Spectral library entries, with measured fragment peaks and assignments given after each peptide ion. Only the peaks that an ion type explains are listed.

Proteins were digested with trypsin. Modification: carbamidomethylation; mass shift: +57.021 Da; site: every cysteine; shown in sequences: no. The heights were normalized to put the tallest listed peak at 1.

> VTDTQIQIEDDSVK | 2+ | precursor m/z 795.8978
129.102;1.00 [y1-H2O]
130.086;0.24 [y1-NH3]
147.113;0.56 [y1]
173.128;0.41 [a2]
183.112;0.10 [b2-H2O]
201.123;0.54 [b2]
214.154;0.19 [internal QI-CO]
217.082;0.29 [internal TD]
242.148;0.18 [internal QI]
298.141;0.11 [b3-H2O]
327.130;0.09 [internal DTQ-H2O]
345.140;0.21 [internal DTQ]
417.196;0.25 [b4]
448.238;0.24 [y4]
527.246;0.19 [b5-H2O]
545.255;0.26 [b5]
563.264;0.25 [y5]
658.341;0.12 [b6]
692.315;0.45 [y6]
786.387;0.24 [b7]
805.391;0.58 [y7]
915.439;0.21 [y8-H2O]
916.430;0.44 [y8-NH3]
933.452;0.81 [y8]
1046.536;0.95 [y9]
1157.571;0.10 [y10-NH3]
1174.580;0.19 [y10]
1275.635;0.21 [y11]
1390.662;0.31 [y12]
Estimated probability: 0.99

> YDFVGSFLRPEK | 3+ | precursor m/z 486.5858
102.055;0.05 [Imm-E]
120.081;0.60 [Imm-F]
129.102;0.20 [y1-H2O]
130.086;0.09 [y1-NH3]
136.076;1.00 [Imm-Y]
147.113;0.16 [y1]
157.097;0.03 [internal VG]
187.109;0.04 [y3^2]
207.113;0.08 [internal SF-CO]
219.149;0.29 [internal FV-CO]
235.108;0.19 [internal SF]
247.144;0.08 [internal FV]
251.103;0.18 [a2]
263.103;0.16 [internal DF]
279.098;0.21 [b2]
373.208;0.05 [y3]
426.166;0.03 [b3]
438.749;0.04 [y7^2]
458.249;0.02 [y8-H2O^2]
467.262;0.22 [y8^2]
516.795;0.14 [y9^2]
529.308;0.06 [y4]
590.334;0.07 [y10^2]
642.394;0.10 [y5]
647.840;0.05 [y11^2]
789.463;0.10 [y6]
876.484;0.06 [y7]
933.515;0.45 [y8]
1032.580;0.05 [y9]
Estimated probability: 0.99